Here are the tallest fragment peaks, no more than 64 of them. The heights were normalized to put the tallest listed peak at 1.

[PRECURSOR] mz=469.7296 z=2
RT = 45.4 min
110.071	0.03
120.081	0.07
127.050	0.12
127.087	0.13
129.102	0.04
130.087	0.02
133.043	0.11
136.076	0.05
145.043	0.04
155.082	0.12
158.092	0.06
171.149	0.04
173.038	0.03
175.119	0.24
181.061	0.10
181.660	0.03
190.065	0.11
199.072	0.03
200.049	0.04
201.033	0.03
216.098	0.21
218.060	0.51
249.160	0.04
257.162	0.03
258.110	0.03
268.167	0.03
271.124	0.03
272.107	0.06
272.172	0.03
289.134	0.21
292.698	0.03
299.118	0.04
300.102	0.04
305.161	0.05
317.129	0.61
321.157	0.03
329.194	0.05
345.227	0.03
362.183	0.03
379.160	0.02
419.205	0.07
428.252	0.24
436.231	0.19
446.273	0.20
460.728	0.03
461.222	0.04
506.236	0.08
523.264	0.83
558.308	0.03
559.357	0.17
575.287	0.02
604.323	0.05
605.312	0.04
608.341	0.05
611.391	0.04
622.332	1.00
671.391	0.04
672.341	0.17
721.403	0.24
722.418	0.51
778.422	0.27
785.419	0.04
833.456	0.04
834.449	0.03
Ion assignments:
* 175.119 = y1 +R
* 436.231 = y4 +GGF
* 523.264 = y5 +S
* 622.332 = y6 +V
* 721.403 = y7 +V
* 778.422 = y8 +G
* 218.060 = b2 +C(cam)G
* 317.129 = b3 +V
* 158.092 = y1-NH3
* 305.161 = y2-NH3
* 362.183 = y3-NH3
* 419.205 = y4-NH3
* 506.236 = y5-NH3
* 604.323 = y6-H2O
* 200.049 = b2-H2O
* 299.118 = b3-H2O
* 133.043 = a1
* 190.065 = a2
* 289.134 = a3
* 460.728 = p-H2O++
* 120.081 = Imm-F
Best hit: C(cam)GVVSGGFR
Confidence: firm, 99%
Alternative assignments: n/a
Modified residues: carbamidomethylation on C1
Formula: C39H63N13O12S
Calculated mass: 937.4440 Da
Bonds covered: 6 of 8
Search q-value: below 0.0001
Protein's organism: Mycobacterium tuberculosis
Residues the ladder does not order: G6-F8
Looks chimeric with: SQYITAVR (2+, m/z 469.26): b2 216.098, y3 345.227, b3 379.160, y4 446.273, y5 559.357, y6 722.418

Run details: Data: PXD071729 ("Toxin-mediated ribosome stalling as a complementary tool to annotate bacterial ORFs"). Sample origin: Mycobacterium tuberculosis H37Rv. Cleaved with trypsin. The peptides were measured on Orbitrap Eclipse.